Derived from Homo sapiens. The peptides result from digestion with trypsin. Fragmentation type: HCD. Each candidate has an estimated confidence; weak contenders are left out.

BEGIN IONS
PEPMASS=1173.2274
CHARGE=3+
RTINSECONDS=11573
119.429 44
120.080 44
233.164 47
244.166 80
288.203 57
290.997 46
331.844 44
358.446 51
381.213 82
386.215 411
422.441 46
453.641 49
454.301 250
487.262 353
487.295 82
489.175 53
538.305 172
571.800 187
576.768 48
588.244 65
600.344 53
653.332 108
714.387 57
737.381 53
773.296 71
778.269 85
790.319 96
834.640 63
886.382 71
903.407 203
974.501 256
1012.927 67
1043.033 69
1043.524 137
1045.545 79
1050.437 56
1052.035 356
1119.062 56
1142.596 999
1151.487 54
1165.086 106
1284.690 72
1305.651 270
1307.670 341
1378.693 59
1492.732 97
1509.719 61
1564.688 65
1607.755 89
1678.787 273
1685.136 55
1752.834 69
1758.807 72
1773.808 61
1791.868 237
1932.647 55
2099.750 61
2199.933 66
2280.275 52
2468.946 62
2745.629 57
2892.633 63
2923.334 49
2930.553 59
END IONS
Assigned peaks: 120.080 [Imm-F], 386.215 [y3], 487.262 [y4], 489.175 [b5], 571.800 [y10++], 588.244 [b6], 600.344 [y5], 653.332 [y11++], 714.387 [y6], 773.296 [b8-NH3], 790.319 [b8], 886.382 [b9-NH3], 903.407 [b9], 974.501 [y8], 1045.545 [y9], 1142.596 [y10], 1305.651 [y11], 1492.732 [y13-NH3]
Proposed peptide: NADMGVMALTYDPTTALQNGFYPAPYNITPNR with an M+1 precursor
Confidence: 0.60
Could also be: NADMGVMALTYDPTTALQN[Deamidated]GFYPAPYNITPNR (prob. 0.30)
Taxon: Homo sapiens; Neutral mass: 3516.660 Da (M+1 peak)